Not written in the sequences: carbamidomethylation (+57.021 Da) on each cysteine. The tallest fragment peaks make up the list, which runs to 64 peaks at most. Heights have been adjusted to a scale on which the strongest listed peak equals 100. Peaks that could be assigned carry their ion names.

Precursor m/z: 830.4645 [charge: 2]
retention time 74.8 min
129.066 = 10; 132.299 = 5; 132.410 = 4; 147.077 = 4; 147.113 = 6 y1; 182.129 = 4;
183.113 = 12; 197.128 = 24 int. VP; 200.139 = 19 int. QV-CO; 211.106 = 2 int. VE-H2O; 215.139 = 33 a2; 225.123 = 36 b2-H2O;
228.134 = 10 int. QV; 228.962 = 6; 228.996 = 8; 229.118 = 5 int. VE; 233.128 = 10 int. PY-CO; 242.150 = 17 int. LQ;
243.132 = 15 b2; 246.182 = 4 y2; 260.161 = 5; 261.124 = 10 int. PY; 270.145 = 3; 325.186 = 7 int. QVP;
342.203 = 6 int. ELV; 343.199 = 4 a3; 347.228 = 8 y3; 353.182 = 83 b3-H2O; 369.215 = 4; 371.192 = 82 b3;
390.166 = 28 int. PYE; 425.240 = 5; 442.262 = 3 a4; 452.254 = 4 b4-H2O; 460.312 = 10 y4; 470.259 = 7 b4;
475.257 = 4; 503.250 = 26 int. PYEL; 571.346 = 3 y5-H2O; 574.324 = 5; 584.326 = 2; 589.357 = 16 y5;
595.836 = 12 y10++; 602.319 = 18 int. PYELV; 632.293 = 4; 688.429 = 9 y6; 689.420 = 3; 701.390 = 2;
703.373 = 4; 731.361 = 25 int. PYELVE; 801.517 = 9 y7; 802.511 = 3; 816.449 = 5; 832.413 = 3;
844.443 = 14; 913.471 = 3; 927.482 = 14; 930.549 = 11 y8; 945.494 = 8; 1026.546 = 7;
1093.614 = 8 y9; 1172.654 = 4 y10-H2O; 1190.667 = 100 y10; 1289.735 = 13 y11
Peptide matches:
- ELQVPYELVELTVK 99%
Elemental formula: C77H126N16O24
Calculated mass: 1658.9131 Da
Precursor error: +0.8 ppm
Bonds covered: 12 of 13
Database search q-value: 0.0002
Neutral mass: 1658.914 Da
Residues the ladder does not order: E1-L2

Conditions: Recorded for this sample: organism: Metallosphaera javensis and Candidatus Micrarchaeota ARM-1; material: whole cells; treatment: co-culture with symbiont ARM-1. The digestion used trypsin. Instrument: Orbitrap Exploris 480; fragmentation: HCD.